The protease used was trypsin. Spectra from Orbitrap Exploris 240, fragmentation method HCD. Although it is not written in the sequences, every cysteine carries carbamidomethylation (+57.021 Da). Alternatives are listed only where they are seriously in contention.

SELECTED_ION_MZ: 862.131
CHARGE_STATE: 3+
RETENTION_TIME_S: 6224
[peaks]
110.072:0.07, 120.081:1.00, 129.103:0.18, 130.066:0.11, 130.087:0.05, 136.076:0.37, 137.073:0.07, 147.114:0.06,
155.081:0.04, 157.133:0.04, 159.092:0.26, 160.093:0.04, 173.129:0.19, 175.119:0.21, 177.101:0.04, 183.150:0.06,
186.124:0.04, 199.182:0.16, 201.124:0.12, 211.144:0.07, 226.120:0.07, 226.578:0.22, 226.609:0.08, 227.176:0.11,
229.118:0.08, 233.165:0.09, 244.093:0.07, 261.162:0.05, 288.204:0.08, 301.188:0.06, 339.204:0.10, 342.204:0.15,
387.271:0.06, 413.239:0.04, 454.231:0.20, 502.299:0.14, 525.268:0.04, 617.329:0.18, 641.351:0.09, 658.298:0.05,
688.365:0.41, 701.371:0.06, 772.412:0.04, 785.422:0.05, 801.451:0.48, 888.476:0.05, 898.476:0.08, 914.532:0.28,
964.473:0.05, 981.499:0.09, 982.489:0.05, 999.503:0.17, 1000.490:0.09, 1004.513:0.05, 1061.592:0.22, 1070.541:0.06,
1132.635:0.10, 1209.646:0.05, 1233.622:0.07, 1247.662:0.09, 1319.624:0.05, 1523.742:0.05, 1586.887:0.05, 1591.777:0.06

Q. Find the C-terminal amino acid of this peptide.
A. R, arginine.

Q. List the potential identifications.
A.
- LLDIADEQTPLQDAFLLADDVLR	99%

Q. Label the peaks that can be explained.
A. imm F 120.081; y(1) 175.119; internal PL-CO 183.150; a(2) 199.182; internal LD-CO 201.124; internal PL 211.144; b(2) 227.176; internal LD 229.118; internal FL-CO 233.165; internal QD 244.093; internal FL 261.162; y(2) 288.204; internal PLQ 339.204; b(3) 342.204; y(3) 387.271; internal LDIA 413.239; internal PLQD 454.231; y(4) 502.299; internal PLQDA 525.268; y(5) 617.329; b(6) 641.351; y(6) 688.365; y(7) 801.451; y(8) 914.532; b(9)-H2O 981.499; b(9) 999.503; y(9) 1061.592; y(10) 1132.635; b(11) 1209.646; y(11) 1247.662; b(14) 1523.742

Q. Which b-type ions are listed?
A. b2, b3, b6, b9, b11 and b14.

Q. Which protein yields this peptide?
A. Cell division protein FtsZ homolog 1, chloroplastic (FTSZ1, Q42545), residues 231 to 253.